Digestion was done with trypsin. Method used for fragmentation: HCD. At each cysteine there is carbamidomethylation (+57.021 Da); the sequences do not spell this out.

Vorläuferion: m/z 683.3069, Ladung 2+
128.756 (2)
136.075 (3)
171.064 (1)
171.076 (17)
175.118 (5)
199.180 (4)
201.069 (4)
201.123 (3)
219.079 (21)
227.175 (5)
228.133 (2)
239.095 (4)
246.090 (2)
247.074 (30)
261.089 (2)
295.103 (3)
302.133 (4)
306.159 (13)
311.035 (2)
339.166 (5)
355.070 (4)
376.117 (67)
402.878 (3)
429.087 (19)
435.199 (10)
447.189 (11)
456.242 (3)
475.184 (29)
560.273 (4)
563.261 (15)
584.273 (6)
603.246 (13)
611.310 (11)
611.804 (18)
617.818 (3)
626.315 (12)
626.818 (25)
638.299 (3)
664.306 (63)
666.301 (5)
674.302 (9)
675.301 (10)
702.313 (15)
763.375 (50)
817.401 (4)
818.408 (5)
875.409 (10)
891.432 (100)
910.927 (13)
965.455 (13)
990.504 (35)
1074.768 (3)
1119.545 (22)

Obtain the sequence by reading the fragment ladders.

The precursor sits at m/z 683.3069 with charge 2+, so the neutral mass is 1364.599 Da.

Take water plus a proton (19.018) as the start and read the y series from the C-terminus:
y1 175.118: +156.100 = R
y2 306.159: +131.041 = M
y3 435.199: +129.040 = E
y4 563.261: +128.062 = Q
y5 664.306: +101.045 = T
y6 763.375: +99.069 = V
y7 891.432: +128.057 = Q
y8 990.504: +99.072 = V
y9 1119.545: +129.041 = E
Remainder from the last y ion to MH+: 246.06 = tentatively D + M, order unknown

b ladder (N-terminus first), start = proton (1.007):
b2 247.074: +246.067 = tentatively D + M, order unknown
b3 376.117: +129.043 = E
b4 475.184: +99.067 = V
b5 603.246: +128.062 = Q
b6 702.313: +99.067 = V

These steps get as far as [246.067]EVQVTQEMR, leaving the gaps open.

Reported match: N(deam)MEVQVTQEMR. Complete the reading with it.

N(deam)M weighs 246.067, for the gap of 246.067.
Calculated mass 1364.606 Da; observed 1364.599 Da.

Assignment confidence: 99%
Peak labels: {"y7": 891.43, "b3": 376.12, "y5": 664.31, "y6": 763.38, "y8": 990.50, "b2": 247.07, "b4": 475.18, "y9": 1119.55, "a2": 219.08, "b6": 702.31, "y4": 563.26, "y2": 306.16, "b5": 603.25, "a4": 447.19, "y3": 435.20, "prec-H2O++": 674.30, "y1": 175.12, "y9++": 560.27, "VT internal": 201.12, "EVQV internal": 456.24, "ME internal": 261.09, "VQ internal": 228.13}